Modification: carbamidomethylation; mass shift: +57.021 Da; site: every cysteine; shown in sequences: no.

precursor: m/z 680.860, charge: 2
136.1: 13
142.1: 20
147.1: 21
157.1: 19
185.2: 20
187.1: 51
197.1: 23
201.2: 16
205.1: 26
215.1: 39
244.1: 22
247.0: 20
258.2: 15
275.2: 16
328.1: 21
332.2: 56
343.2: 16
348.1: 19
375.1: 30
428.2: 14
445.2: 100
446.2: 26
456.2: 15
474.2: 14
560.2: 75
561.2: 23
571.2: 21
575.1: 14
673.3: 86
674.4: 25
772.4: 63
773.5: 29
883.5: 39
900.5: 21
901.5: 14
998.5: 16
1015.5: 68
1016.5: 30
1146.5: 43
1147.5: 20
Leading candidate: LTMDQVIDIGQK, confident, 99%
PTMs: none | Calculated mass: 1359.7068 Da | Explained intensity: 76% | Protein's organism: Trichodesmium erythraeum | Observed mass: 1359.705 Da | Stretches of unproven order: L1-T2
Assigned peaks: 147.1 = y1, 275.2 = y2, 332.2 = y3, 445.2 = y4, 560.2 = y5, 673.3 = y6, 772.4 = y7, 900.5 = y8, 1015.5 = y9, 1146.5 = y10, 215.1 = b2, 258.2 = y2-NH3, 428.2 = y4-NH3, 883.5 = y8-NH3, 998.5 = y9-NH3, 197.1 = b2-H2O, 328.1 = b3-H2O, 571.2 = b5-H2O, 187.1 = a2, 446.2 = y4 iso1, 674.4 = y6 iso1, 773.5 = y7 iso1, 901.5 = y8 iso1, 1016.5 = y9 iso1, 1147.5 = y10 iso1

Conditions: Taxonomy: Trichodesmium erythraeum IMS101. Recorded for this sample: strain: IMS101. Proteolytic enzyme: trypsin. For these measurements the instrument was Orbitrap Fusion. Fragment m/z values are accurate only to about 0.5.